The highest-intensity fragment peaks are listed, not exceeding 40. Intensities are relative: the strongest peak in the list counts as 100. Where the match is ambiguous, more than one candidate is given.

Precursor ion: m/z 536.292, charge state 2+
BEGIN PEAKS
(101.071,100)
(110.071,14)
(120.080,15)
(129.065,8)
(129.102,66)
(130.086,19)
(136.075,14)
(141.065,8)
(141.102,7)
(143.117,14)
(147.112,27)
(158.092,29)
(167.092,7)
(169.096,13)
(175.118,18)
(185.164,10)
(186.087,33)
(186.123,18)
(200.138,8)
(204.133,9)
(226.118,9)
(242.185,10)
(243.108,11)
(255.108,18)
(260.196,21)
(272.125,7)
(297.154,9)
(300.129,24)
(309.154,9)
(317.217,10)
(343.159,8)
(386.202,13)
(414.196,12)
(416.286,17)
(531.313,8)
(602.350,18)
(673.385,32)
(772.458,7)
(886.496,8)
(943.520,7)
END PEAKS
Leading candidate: (+57.02)-AGNVAADGVIK (0.90)
Mods: carbamidomethylation on the N-terminus | Elemental formula: C45H78N14O16 | Monoisotopic mass: 1070.5720 Da | Matched intensity: 65% | Cleavages seen: 9 of 10 | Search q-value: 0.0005 | Observed mass: 1070.569 Da | Order not shown by the fragments: G8-V9
Peak identities:
a1: 101.071
b1: 129.065
y1-H2O: 129.102
y1-NH3: 130.086
y1: 147.112
a2: 158.092
b2: 186.087
y2-H2O: 242.185
y2: 260.196
int DGV: 272.125
b3: 300.129
int ADGV: 343.159
y4: 416.286
y5: 531.313
y6: 602.350
y7: 673.385
y8: 772.458
y9: 886.496
y10: 943.520

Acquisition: Digestion enzyme: trypsin. Spectra were acquired by HCD fragmentation; the instrument was Q Exactive HF.